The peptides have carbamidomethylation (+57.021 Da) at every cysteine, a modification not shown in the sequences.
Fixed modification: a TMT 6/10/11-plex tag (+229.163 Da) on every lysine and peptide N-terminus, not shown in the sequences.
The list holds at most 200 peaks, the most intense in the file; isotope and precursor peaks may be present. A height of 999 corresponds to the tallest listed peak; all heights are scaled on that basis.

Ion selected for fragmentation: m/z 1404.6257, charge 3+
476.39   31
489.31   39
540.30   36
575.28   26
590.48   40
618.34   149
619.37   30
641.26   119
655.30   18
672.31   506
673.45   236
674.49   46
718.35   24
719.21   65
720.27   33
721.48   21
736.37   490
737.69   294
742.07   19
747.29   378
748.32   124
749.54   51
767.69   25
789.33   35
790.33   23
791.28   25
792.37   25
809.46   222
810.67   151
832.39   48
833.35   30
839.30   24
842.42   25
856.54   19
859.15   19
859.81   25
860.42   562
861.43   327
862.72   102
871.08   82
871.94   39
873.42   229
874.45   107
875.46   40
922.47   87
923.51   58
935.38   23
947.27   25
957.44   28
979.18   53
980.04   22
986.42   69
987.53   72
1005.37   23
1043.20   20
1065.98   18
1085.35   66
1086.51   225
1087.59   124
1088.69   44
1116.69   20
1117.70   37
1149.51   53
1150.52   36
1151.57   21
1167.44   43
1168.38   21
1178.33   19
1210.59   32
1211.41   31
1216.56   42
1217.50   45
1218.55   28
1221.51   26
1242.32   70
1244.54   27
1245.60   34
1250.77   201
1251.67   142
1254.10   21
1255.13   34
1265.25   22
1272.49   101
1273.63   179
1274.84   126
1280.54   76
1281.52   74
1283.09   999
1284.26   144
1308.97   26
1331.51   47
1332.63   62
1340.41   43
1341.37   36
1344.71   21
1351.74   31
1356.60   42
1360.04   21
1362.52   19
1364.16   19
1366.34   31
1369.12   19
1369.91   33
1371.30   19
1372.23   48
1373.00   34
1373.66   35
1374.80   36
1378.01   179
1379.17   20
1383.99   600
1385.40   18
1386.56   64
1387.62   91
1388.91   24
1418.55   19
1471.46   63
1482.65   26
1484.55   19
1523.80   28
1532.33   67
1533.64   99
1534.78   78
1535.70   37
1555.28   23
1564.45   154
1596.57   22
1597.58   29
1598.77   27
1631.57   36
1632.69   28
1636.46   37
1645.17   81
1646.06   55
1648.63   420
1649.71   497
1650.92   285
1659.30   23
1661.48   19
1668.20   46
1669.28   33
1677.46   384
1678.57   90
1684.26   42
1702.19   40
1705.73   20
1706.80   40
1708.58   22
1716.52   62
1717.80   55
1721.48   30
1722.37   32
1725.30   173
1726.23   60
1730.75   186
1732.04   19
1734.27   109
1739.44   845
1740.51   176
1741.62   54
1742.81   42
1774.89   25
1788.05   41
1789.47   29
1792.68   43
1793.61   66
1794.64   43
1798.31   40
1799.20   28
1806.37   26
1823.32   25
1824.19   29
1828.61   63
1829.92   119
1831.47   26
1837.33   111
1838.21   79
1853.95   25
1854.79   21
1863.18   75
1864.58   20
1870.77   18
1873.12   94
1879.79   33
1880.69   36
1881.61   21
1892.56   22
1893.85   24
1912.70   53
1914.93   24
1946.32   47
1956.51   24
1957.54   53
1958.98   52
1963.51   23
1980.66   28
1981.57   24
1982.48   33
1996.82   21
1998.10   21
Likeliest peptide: CVEELPEWNFDGSSTFQSEGSNSDMYLHPVAM[Oxidation]FR 0.99
Calculated mass: 4210.8550 Da
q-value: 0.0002
Precursor neutral mass: 4210.855 Da
Peak assignments: y4 (540.30), y6 +PV (736.37), y7 +H (873.42), y8 +L (986.42), y9 +Y (1149.51), y10 +M (1280.54), y10++ (641.26), y12 +SD (1482.65), y15++ +GSN (871.08), b2 +CV (489.31), b3 +E (618.34), b4 +E (747.29), b5 +L (860.42), b6 +P (957.44), b7 +E (1086.51), b8 +W (1272.49), b9 +N (1386.56), b10 +F (1533.64), b11 +D (1648.63), b12 +G (1705.73), b14 +SS (1879.79), y23-H2O++ (1273.63), b3 M+1 (619.37), b4 M+1 (748.32), b5 M+1 (861.43), y7 M+1 (874.45), b7 M+1 (1087.59), y9 M+1 (1150.52), y10 M+1 (1281.52), b10 M+1 (1534.78), b11 M+1 (1649.71), b14 M+1 (1880.69)

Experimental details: In terms of species, the sample is from Mus musculus. The study asks how loss of the kinases NDR1 and NDR2 in neurons affects brain proteostasis, endocytosis and autophagy. Hippocampi from five neuron-specific Ndr1/2 double knockout mice and five control littermates at postnatal day 20 were TMT 10-plex labelled and analysed for total proteome and phosphoproteome. Only two runs are deposited: one high-pH fraction of the total proteome acquired with two fragmentation methods. Sample conditions: strain: C57BL/6J background; material: hippocampus; time: postnatal day 20; extract: total proteome (phospho-enrichment flow-through), high-pH reversed-phase fraction; tmt mix: 5 control and 5 Ndr1/2 double knockout hippocampi; fraction: high-pH fraction 4. Proteins were subjected to digestion with trypsin. MS instrument: Orbitrap Eclipse | fragmentation: CID. Fragments were measured at unit resolution, so match them within 0.5 m/z.